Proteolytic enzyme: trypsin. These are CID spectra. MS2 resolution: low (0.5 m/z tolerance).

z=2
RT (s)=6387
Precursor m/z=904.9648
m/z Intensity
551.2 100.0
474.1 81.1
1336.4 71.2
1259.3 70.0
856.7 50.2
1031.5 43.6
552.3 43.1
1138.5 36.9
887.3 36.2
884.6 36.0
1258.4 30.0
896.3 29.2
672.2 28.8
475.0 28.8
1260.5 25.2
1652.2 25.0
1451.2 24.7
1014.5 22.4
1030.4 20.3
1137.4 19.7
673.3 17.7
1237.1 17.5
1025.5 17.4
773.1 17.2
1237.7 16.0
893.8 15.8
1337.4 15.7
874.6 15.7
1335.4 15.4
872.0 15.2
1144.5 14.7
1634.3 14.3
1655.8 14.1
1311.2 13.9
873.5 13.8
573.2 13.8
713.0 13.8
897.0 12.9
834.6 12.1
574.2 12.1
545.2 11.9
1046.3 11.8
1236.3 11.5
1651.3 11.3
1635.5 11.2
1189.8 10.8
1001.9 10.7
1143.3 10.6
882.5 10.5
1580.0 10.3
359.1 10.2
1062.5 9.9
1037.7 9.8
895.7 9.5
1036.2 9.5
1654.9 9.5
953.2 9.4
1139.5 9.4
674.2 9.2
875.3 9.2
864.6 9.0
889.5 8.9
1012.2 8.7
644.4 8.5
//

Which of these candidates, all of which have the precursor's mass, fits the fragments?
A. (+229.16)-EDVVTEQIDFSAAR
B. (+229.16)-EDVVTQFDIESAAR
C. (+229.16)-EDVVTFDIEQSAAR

A.

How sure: 0.99
What each peak is:
551.2 → y5
474.1 → b2
552.3 → y5 iso1
1258.4 → b9
672.2 → b4
475.0 → b2 iso1
1030.4 → b7
1137.4 → y10
573.2 → b3
545.2 → a3
359.1 → b1